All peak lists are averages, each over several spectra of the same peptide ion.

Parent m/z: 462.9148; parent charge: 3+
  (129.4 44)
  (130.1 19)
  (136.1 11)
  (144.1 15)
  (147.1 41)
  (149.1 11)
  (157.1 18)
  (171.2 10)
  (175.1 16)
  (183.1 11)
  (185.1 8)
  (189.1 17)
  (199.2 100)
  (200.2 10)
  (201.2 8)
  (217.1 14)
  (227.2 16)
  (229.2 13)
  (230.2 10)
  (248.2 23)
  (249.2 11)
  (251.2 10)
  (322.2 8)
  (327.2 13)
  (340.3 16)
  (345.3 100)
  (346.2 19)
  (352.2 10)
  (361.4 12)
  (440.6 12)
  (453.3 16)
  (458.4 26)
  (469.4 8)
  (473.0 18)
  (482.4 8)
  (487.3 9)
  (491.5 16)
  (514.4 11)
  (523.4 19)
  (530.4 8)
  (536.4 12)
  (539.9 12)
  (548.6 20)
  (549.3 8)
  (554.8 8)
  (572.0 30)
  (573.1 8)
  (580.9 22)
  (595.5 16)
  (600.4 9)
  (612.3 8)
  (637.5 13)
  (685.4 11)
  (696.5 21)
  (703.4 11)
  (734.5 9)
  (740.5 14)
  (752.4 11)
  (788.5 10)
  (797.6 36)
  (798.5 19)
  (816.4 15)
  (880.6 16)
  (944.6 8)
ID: LLDTM[Oxidation]TTHLPTK (firm)
PTMs: oxidation on M5; Elemental formula: C60H103N15O20S; Monoisotopic mass: 1385.7225 Da; Cleavages seen: 11 of 11
Interpreted peaks:
130.1: y1-NH3
147.1: y1
199.2: a2
227.2: b2
248.2: y2
327.2: y3-H2O
345.3: y3
458.4: y4
473.0: y8²⁺
523.4: y9²⁺
572.0: y10-H2O²⁺
580.9: y10²⁺
595.5: y5
637.5: y11²⁺
696.5: y6
797.6: y7
798.5: y7 iso1
944.6: y8

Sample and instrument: Sample source (organism): Zea mays. Peptides were fragmented with HCD. Expect fragment mass errors of up to 0.5 m/z.